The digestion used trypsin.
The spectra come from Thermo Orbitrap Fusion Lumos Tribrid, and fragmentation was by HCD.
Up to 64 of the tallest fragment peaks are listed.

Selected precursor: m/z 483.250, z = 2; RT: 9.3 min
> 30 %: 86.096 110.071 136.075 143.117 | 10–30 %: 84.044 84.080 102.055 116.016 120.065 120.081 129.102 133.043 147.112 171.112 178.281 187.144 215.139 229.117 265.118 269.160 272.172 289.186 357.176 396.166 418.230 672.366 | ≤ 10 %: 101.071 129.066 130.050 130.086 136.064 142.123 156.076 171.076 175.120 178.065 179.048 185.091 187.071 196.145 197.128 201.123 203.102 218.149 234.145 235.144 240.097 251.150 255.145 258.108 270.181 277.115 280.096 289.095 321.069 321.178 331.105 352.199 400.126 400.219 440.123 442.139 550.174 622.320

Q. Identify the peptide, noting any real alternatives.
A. ITEGFEAAK, probability 99%

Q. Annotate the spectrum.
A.
y1: 147.112
y2: 218.149
y3: 289.186
y4: 418.230
y6: 622.320
b2: 215.139
y1-H2O: 129.102
y1-NH3: 130.086
y2-NH3: 201.123
y4-H2O: 400.219
b2-H2O: 197.128
a2: 187.144
imm. E-H2O: 84.044
imm. K-NH3: 84.080
imm. L/I: 86.096
imm. E: 102.055
imm. F: 120.081